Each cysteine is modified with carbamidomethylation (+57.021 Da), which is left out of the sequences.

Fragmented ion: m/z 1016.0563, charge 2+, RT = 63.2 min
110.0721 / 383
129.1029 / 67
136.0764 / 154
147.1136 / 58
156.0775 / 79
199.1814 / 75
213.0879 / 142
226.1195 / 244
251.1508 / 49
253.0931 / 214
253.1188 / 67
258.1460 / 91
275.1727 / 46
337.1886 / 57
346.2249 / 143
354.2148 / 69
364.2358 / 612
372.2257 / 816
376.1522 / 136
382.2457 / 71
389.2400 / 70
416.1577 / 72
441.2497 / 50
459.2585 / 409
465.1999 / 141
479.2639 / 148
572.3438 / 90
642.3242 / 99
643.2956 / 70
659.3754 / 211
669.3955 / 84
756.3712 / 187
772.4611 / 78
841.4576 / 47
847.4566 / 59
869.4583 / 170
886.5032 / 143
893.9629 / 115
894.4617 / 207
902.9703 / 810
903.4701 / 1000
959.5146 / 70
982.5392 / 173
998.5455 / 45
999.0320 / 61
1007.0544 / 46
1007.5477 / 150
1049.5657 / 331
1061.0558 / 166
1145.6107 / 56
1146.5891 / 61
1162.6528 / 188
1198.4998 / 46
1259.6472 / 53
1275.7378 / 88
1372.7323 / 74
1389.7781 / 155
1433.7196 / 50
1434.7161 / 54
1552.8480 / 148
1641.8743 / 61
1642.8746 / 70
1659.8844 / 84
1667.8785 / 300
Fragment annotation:
110.07: H immonium
129.10: y1-H2O
136.08: Y immonium
147.11: y1
199.18: a2
226.12: internal-PQ
251.15: internal-IH
253.09: internal-HN[Deamidated]
258.15: y2-NH3
275.17: y2
346.22: b3-H2O
354.21: y3-H2O
364.24: b3
372.23: y3
416.16: internal-HN[Deamidated]Y
441.25: y4-H2O
459.26: y4
479.26: b4
572.34: y5
642.32: b5
659.38: y6
756.37: b6
772.46: y7
841.46: a7
869.46: b7
886.50: y8
893.96: y15-H2O^2
894.46: y15-NH3^2
902.97: y15^2
903.47: y15^2 iso1
959.51: y16^2
982.54: b8
1007.05: precursor-H2O^2
1007.55: precursor-NH3^2
1049.57: y9
1145.61: b9
1162.65: y10
1259.65: b10
1275.74: y11
1372.73: b11
1389.78: y12
1552.85: y13
1641.87: b14-H2O
1642.87: b14-H2O iso1
1659.88: b14
1667.88: y14
Possible sequences:
* LIHN[Deamidated]YNLIYNLSLSPQK - 99%
Elemental formula: C94H147N23O27
Monoisotopic mass: 2030.0837 Da
Mass error: +7.1 ppm
Intensity explained: 86%
Bonds covered: 16 of 16
Organism: Homo sapiens
Order taken from the database: none

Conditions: Origin (species): Homo sapiens. Proteins were subjected to digestion with trypsin. Fragmentation type: HCD.